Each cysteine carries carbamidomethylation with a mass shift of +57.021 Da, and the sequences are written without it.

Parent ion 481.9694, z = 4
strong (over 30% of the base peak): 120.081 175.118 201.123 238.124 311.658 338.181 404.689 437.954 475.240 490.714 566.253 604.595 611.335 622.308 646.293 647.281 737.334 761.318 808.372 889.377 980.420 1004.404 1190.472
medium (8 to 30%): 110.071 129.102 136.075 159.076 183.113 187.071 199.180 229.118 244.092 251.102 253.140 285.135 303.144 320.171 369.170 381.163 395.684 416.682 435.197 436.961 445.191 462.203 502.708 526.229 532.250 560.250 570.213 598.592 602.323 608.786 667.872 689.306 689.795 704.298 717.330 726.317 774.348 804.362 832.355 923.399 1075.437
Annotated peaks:
y1 175.118
y2 338.181
y3 475.240
y3^2+ 238.124
y4 622.308
y4^2+ 311.658
y5 737.334
y5^2+ 369.170
y6 808.372
y6^2+ 404.689
y7 923.399
y7^2+ 462.203
y8 980.420
y8^2+ 490.714
y9^2+ 526.229
y15^3+ 566.253
y16^3+ 604.595
b2 229.118
y2-H2O 320.171
y4-NH3^2+ 303.144
y6-H2O^2+ 395.684
a2 201.123
internal DA-CO 159.076
internal DA 187.071
internal AGD 244.092
internal FH 285.135
internal DYR 435.197
internal DYRP 532.250
immonium H 110.071
immonium F 120.081
immonium Y 136.075
Call: IDYRPDGGAGDADFHYR (0.99)
PTMs: none
Share of listed intensity explained: 63%
Organism: Homo sapiens
Order not shown by the fragments: Y3-G8

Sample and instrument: Material from Homo sapiens was analysed. These are HCD spectra.